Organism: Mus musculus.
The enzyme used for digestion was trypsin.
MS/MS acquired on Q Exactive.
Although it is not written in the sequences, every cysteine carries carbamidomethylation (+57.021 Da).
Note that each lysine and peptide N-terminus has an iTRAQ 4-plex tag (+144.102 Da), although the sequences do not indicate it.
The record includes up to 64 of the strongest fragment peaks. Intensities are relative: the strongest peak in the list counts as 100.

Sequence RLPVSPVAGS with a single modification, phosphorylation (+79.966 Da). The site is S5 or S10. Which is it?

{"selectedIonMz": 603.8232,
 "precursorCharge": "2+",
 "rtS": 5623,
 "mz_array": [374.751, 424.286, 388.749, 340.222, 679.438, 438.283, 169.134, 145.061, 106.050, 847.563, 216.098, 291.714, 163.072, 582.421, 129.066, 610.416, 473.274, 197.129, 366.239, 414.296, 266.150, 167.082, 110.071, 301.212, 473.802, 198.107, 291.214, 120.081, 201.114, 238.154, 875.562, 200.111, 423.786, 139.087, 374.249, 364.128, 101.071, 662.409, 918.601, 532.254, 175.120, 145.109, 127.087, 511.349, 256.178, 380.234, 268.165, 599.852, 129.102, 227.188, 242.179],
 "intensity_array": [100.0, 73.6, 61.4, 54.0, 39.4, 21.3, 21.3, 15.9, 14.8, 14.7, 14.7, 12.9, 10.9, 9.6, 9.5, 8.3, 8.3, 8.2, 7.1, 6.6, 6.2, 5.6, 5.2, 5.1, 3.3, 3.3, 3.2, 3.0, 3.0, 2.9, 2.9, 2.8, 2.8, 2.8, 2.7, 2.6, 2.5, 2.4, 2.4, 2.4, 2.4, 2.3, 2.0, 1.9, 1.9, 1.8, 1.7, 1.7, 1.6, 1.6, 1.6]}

S5 bears the modification, and the peptide is RLPVS[Phospho]PVAGS. There is a fit between y1 at 106.050 and y2 at 163.072 and S5, and none between y1 at 106.050 and y2 at 163.072 and S10.

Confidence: near certain, 99%
Peak labels:
106.050,y1
163.072,y2
301.212,b1
414.296,b2
511.349,b3
610.416,b4
145.061,y2-H2O
216.098,y3-H2O
679.438,b5-H3PO4
340.222,b5-H3PO4++
388.749,b6-H3PO4++
875.562,b7-H3PO4
438.283,b7-H3PO4++
473.802,b8-H3PO4++
582.421,a4
101.071,int AG-CO
129.066,int AG
169.134,int PV-CO
197.129,int PV
268.165,int PVA
364.128,int PVS[Phospho]
145.109,cleaved tag